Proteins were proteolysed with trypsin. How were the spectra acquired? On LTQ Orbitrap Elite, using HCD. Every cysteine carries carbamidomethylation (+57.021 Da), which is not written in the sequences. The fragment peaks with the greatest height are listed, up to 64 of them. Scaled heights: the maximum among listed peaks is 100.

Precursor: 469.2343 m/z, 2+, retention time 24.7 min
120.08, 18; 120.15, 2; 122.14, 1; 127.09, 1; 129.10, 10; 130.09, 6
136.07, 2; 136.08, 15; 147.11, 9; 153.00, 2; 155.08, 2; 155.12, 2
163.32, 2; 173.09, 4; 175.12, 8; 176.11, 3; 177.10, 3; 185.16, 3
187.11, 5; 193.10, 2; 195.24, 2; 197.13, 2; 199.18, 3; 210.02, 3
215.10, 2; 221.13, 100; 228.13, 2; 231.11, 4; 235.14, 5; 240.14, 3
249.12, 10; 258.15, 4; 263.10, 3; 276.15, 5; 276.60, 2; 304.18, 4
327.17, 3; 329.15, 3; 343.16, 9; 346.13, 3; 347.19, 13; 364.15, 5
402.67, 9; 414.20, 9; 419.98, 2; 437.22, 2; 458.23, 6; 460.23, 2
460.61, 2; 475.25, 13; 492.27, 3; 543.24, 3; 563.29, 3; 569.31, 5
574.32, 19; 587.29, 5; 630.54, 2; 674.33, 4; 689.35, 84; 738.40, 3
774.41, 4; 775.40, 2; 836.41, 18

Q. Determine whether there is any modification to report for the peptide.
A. The answer is no.

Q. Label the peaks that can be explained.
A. 120.08 (Imm-F); 129.10 (y(1)-H2O); 130.09 (y(1)-NH3); 147.11 (y(1)); 187.11 (int(DV-CO)); 215.10 (int(DV)); 221.13 (a(2)); 228.13 (int(VQ)); 231.11 (b(2)-H2O); 249.12 (b(2)); 258.15 (y(2)-H2O); 263.10 (int(FD)); 276.15 (y(2)); 329.15 (int(QAE)); 343.16 (int(DVQ)); 347.19 (y(3)); 364.15 (b(3)); 414.20 (int(DVQA)); 458.23 (y(4)-NH3); 460.23 (precursor-H2O 2+); 475.25 (y(4)); 574.32 (y(5)); 689.35 (y(6)); 836.41 (y(7))

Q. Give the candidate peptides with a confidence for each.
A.
* TFDVQAEK (confidence 0.99)

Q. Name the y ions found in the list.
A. y1, y2, y3, y4, y5, y6 and y7.

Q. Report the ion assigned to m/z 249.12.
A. What appears at m/z 249.12 is b(2), namely the first 2 residues (TF), charge 1+.

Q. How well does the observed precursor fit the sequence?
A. Theory gives m/z 469.2349; the error is then -1.3 ppm.